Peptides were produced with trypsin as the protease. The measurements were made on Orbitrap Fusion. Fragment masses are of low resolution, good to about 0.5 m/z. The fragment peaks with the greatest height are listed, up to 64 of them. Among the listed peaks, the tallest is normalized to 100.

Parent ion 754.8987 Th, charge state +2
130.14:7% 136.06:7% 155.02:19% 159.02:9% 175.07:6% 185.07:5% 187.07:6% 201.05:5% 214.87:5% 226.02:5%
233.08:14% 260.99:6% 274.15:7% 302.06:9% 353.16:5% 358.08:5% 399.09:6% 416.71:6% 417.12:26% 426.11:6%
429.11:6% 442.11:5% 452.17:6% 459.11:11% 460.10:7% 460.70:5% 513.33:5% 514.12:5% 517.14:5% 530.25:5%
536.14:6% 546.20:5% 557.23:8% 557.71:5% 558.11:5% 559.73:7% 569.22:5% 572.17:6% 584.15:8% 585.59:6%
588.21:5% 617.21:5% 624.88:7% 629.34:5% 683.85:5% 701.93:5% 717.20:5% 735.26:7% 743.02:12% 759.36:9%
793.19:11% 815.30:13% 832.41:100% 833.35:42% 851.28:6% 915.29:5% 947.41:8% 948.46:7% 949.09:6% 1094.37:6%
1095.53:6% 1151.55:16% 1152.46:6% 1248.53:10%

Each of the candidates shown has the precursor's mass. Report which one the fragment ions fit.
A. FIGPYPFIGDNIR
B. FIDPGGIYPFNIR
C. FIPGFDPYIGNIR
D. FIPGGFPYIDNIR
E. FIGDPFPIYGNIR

C

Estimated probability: 99%
Fragment ions: imm(Y) (136.06), y1 (175.07), a2 (233.08), b2 (260.99), b3 (358.08), y7^2 (417.12), y4-NH3 (442.11), y4 (459.11), y5 (572.17), y11^2 (624.88), y6 (735.26), y7-NH3 (815.30), y7 (832.41), y7 iso1 (833.35), y8 (947.41), y10 (1151.55), y10 iso1 (1152.46), y11 (1248.53)